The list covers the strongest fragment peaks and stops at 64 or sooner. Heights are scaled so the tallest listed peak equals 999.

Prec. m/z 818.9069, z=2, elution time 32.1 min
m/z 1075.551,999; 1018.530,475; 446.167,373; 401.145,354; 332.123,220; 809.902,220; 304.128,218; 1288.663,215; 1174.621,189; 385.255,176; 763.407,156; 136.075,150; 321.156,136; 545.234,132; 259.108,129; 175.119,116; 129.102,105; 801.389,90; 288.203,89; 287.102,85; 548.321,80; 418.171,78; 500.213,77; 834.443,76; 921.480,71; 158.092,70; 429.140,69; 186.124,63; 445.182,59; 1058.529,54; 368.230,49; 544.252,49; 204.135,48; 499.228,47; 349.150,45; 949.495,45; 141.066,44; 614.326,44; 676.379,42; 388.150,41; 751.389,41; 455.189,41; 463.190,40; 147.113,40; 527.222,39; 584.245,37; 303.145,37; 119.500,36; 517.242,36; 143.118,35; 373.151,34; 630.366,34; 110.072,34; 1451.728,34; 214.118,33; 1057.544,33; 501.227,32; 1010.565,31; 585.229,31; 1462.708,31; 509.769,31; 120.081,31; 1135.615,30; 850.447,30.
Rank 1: [Carbamidomethyl]-QYNVGPSASQYPLR (45%)
Interpreted peaks:
m/z 1075.551,999 y10; 1018.530,475 y9; 446.167,373 b3-NH3; 401.145,354 ?; 332.123,220 b2-NH3; 809.902,220 p-H2O++; 304.128,218 ?; 1288.663,215 y12; 1174.621,189 y11; 385.255,176 y3; 763.407,156 y6; 136.075,150 Y immonium; 321.156,136 a2; 545.234,132 b4-NH3; 259.108,129 ?; 175.119,116 y1; 129.102,105 ?; 801.389,90 ?; 288.203,89 y2; 287.102,85 ?; 548.321,80 y4; 418.171,78 ?; 500.213,77 ?; 834.443,76 y7; 921.480,71 y8; 158.092,70 a1; 429.140,69 ?; 186.124,63 int(NV-CO); 445.182,59 b3-H2O; 1058.529,54 y10-NH3; 368.230,49 y3-NH3; 544.252,49 b4-H2O; 204.135,48 ?; 499.228,47 ?; 349.150,45 b2; 949.495,45 ?; 141.066,44 ?; 614.326,44 ?; 676.379,42 y5; 388.150,41 ?; 751.389,41 ?; 455.189,41 ?; 463.190,40 b3; 147.113,40 ?; 527.222,39 ?; 584.245,37 ?; 303.145,37 ?; 119.500,36 ?; 517.242,36 ?; 143.118,35 ?; 373.151,34 ?; 630.366,34 ?; 110.072,34 ?; 1451.728,34 y13; 214.118,33 int(NV); 1057.544,33 y10-H2O; 501.227,32 ?; 1010.565,31 ?; 585.229,31 ?; 1462.708,31 b13; 509.769,31 y9++; 120.081,31 ?; 1135.615,30 ?; 850.447,30 ?.

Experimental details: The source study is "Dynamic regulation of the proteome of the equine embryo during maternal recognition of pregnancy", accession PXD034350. Origin (species): Equus caballus. Experimental condition: material: embryo (conceptus). Enzyme: trypsin. Recorded with HCD fragmentation (instrument: Q Exactive HF).